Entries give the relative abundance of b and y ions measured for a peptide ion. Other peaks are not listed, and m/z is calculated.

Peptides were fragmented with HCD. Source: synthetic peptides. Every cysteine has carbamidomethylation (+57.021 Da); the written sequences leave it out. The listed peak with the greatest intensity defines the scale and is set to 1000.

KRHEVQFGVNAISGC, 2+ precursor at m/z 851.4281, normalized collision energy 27
#1 179.048/250 y1
#2 236.070/150 y2
#3 285.203/50 b2
#4 323.102/300 y3
#5 436.186/100 y4
#6 507.223/50 y5
#7 541.299/50 b9++
#8 551.305/100 b4
#9 598.320/200 b10++
#10 621.266/50 y6
#11 633.839/1000 b11++
#12 650.373/150 b5
#13 690.381/1000 b12++
#14 733.897/450 b13++
#15 762.408/250 b14++
#16 778.432/200 b6
#17 925.500/150 b7
#18 1081.590/200 b9
#19 1195.633/100 b10
#20 1266.670/150 b11
#21 1379.754/150 b12

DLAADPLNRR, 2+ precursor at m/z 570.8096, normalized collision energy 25
#1 175.119/20 y1
#2 229.118/30 b2
#3 300.155/30 b3
#4 328.204/1000 y5++
#5 456.754/20 y8++
#6 486.219/30 b5
#7 513.296/280 y9++
#8 655.400/40 y5

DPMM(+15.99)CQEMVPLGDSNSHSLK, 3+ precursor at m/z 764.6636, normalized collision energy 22
#1 147.113/23 y1
#2 472.725/23 y9++
#3 491.163/47 b4
#4 577.794/1000 y11++
#5 627.328/70 y12++
#6 757.369/23 y14++
#7 772.395/47 y7
#8 821.399/47 y15++
#9 887.422/23 y8
#10 901.414/116 y16++
#11 908.295/186 b7
#12 944.443/186 y9
#13 974.932/47 y17++
#14 1039.335/233 b8
#15 1057.527/70 y10
#16 1138.404/279 b9
#17 1154.580/512 y11

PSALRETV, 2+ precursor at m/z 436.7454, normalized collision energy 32
#1 118.086/20 y1
#2 185.092/80 b2
#3 256.129/20 b3
#4 378.206/30 b7++
#5 504.278/40 y4
#6 617.362/80 y5
#7 654.357/10 b6
#8 688.399/340 y6
#9 755.405/20 b7
#10 775.431/1000 y7

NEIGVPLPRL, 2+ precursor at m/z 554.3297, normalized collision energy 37
#1 244.093/650 b2
#2 298.200/30 y5++
#3 357.177/160 b3
#4 385.256/160 y3
#5 414.198/100 b4
#6 498.340/30 y4
#7 595.393/1000 y5
#8 694.461/70 y6
#9 751.482/650 y7
#10 864.567/270 y8

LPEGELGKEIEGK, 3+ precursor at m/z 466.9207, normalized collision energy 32
#1 147.113/203 y1
#2 204.134/710 y2
#3 211.144/87 b2
#4 333.177/159 y3
#5 340.187/14 b3
#6 352.203/43 y6++
#7 380.714/72 y7++
#8 397.208/14 b4
#9 437.256/203 y8++
#10 446.261/174 y4
#11 477.251/29 b9++
#12 501.777/29 y9++
#13 526.251/116 b5
#14 530.288/420 y10++
#15 575.304/261 y5
#16 594.809/478 y11++
#17 643.335/1000 y12++
#18 703.398/87 y6
#19 760.420/362 y7
#20 873.504/159 y8
#21 953.494/43 b9
#22 1002.547/29 y9
#23 1059.568/203 y10
#24 1188.611/87 y11

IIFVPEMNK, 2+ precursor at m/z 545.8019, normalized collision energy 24
#1 227.175/420 b2
#2 261.156/30 y2
#3 309.649/30 y5++
#4 374.244/190 b3
#5 392.196/20 y3
#6 432.718/10 y7++
#7 473.312/40 b4
#8 489.260/20 y8++
#9 618.292/580 y5
#10 717.360/150 y6
#11 864.428/1000 y7
#12 977.512/50 y8

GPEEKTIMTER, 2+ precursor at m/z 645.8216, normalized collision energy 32
#1 155.081/386 b2
#2 175.119/250 y1
#3 284.124/386 b3
#4 304.162/45 y2
#5 405.209/159 y3
#6 413.167/227 b4
#7 439.742/45 y7++
#8 504.263/68 y8++
#9 536.250/295 y4
#10 541.262/114 b5
#11 568.784/45 y9++
#12 617.311/227 y10++
#13 642.309/91 b6
#14 649.334/341 y5
#15 750.381/1000 y6
#16 755.393/45 b7
#17 878.476/523 y7
#18 1007.519/386 y8
#19 1116.524/23 b10
#20 1136.562/227 y9

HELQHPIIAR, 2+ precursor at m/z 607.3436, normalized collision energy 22
#1 175.119/120 y1
#2 246.156/70 y2
#3 267.109/1000 b2
#4 380.193/210 b3
#5 474.293/80 y8++
#6 508.251/310 b4
#7 538.814/550 y9++
#8 569.377/560 y5
#9 645.310/370 b5
#10 706.436/490 y6
#11 834.494/360 y7
#12 855.447/40 b7
#13 947.578/1000 y8
#14 968.531/40 b8
#15 1039.568/70 b9
#16 1076.621/170 y9

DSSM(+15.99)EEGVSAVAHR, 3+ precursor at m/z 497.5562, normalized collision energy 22
#1 175.119/20 y1
#2 203.066/220 b2
#3 241.645/30 y4++
#4 277.164/30 y5++
#5 290.098/20 b3
#6 312.178/40 y2
#7 320.680/160 y6++
#8 370.214/10 y7++
#9 383.215/140 y3
#10 398.725/90 y8++
#11 437.134/20 b4
#12 463.246/110 y9++
#13 482.283/110 y4
#14 527.767/280 y10++
#15 553.320/60 y5
#16 566.176/20 b5
#17 601.285/350 y11++
#18 640.353/140 y6
#19 644.801/1000 y12++
#20 688.317/30 y13++
#21 695.219/10 b6
#22 752.240/50 b7
#23 796.442/20 y8
#24 851.309/20 b8